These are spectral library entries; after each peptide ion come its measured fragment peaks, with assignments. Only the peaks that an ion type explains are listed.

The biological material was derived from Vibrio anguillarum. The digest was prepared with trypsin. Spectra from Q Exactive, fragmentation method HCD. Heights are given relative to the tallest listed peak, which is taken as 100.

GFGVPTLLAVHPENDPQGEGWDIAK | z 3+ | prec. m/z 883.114
[197.129, 4] [VP internal]
[199.108, 11] [PT internal]
[205.097, 51] [b(2)]
[218.150, 11] [y(2)]
[226.119, 3] [PQ internal]
[235.119, 5] [HP internal]
[237.134, 3] [VH internal]
[244.108, 3] [b(3)-H2O]
[262.119, 100] [b(3)]
[294.181, 12] [PTL-H2O internal]
[298.213, 3] [LLA internal]
[308.172, 4] [AVH internal]
[312.192, 12] [PTL internal]
[331.234, 11] [y(3)]
[333.192, 40] [a(4)]
[359.137, 5] [GWD internal]
[361.187, 9] [b(4)]
[397.281, 7] [LLAV internal]
[421.256, 3] [LAVH internal]
[425.276, 9] [PTLL internal]
[446.261, 7] [y(4)]
[456.173, 6] [PEND internal]
[496.314, 17] [PTLLA internal]
[550.772, 3] [y(10)²⁺]
[595.382, 11] [PTLLAV internal]
[689.362, 8] [y(6)]
[778.356, 3] [y(14)²⁺]
[837.880, 3] [y(15)-H2O²⁺]
[846.884, 4] [y(15)²⁺]
[847.386, 5] [y(15)²⁺ M+1]
[875.427, 5] [y(8)]
[988.479, 3] [y(18)²⁺]
[1045.022, 3] [y(19)²⁺]
[1100.538, 28] [y(10)]
[1144.073, 16] [y(21)²⁺]
[1555.705, 15] [y(14)]
[1692.764, 3] [y(15)]
Confidence: 0.99